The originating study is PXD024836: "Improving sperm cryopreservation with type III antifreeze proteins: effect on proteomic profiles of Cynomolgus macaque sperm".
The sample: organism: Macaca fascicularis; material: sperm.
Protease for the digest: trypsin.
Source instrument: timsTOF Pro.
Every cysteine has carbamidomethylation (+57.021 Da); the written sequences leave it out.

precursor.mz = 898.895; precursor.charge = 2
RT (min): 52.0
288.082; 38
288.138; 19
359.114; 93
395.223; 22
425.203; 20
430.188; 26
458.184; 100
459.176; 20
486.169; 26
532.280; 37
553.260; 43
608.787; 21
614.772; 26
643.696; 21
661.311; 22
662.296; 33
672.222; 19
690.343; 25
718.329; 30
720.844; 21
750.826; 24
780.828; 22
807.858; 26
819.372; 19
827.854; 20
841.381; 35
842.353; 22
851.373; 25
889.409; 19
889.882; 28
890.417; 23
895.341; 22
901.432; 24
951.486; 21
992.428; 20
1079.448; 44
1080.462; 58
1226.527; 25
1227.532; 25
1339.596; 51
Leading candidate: DGDAVLFSDESEHFTK - firm
PTMs: none; Molecular formula: C78H113N19O30; Monoisotopic mass: 1795.7901 Da; Backbone bonds with an ion: 9 of 15; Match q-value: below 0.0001; Neutral mass: 1795.775 Da
Identified fragments:
m/z 288.082: b3
m/z 359.114: b4
m/z 395.223: y3
m/z 430.188: a5
m/z 458.184: b5
m/z 532.280: y4
m/z 553.260: b6-H2O
m/z 718.329: b7
m/z 841.381: y15++
m/z 889.882: prec-H2O++
m/z 992.428: y8
m/z 1079.448: y9
m/z 1226.527: y10
m/z 1227.532: y10 iso1
m/z 1339.596: y11